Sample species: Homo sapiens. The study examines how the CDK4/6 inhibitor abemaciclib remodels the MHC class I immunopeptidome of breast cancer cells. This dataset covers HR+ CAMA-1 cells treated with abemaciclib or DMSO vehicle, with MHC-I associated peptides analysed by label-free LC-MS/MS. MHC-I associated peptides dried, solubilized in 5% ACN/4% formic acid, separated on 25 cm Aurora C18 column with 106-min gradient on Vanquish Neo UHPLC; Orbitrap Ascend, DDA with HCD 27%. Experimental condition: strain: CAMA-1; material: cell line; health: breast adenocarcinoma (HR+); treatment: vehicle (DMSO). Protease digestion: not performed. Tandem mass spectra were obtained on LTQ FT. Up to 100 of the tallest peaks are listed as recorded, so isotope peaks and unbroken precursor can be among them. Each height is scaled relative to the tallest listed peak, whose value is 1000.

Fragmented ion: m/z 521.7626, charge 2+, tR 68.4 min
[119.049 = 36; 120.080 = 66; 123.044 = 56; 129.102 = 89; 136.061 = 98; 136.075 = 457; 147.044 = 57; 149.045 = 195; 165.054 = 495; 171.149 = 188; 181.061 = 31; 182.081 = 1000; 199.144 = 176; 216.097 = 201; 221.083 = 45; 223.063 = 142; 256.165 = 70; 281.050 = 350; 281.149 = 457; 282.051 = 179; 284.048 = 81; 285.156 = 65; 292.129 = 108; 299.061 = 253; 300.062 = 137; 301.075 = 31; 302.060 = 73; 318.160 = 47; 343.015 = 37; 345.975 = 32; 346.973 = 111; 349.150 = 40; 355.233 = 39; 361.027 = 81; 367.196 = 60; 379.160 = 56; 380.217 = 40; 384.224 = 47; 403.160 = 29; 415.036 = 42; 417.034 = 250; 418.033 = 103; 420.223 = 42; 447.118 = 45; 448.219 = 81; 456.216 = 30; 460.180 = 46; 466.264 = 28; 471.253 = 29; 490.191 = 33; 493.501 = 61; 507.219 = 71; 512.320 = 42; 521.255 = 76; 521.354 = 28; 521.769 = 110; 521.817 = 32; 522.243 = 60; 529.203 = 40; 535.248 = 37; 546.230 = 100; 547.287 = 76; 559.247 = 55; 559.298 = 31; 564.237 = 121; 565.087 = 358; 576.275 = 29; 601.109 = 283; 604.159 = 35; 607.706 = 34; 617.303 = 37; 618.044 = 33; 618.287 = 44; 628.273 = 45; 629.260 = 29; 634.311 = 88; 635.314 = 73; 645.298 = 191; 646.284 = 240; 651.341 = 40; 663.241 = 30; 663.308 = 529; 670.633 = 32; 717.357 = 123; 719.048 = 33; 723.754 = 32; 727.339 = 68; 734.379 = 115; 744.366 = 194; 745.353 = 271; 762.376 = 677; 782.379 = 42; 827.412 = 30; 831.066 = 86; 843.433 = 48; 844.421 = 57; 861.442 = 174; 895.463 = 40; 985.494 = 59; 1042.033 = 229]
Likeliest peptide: SQYQGVVVY - highly likely
Modified residues: none
Molecular formula: C48H71N11O15
Explained intensity: 50%
Cleavages seen: 7 of 8
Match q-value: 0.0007
Source protein: 60S ribosome subunit biogenesis protein NIP7 homolog (NIP7, Q9Y221)
Organism: Homo sapiens
Neutral mass: 1041.511 Da
Order not shown by the fragments: S1-Q2
Fragment matches:
136.08,imm(Y)
171.15,internal VV-28
182.08,y1
199.14,internal VV
216.10,b2
256.17,internal GVV
281.15,y2
285.16,internal QGV
292.13,internal QY
349.15,internal YQG
355.23,internal GVVV
379.16,b3
380.22,y3
384.22,internal QGVV
448.22,internal YQGV
490.19,b4-17
507.22,b4
546.23,b5-18
564.24,b5
635.31,a6
645.30,b6-18
646.28,b6-17
663.31,b6
734.38,a7
744.37,b7-18
745.35,b7-17
762.38,b7
843.43,b8-18
844.42,b8-17
861.44,b8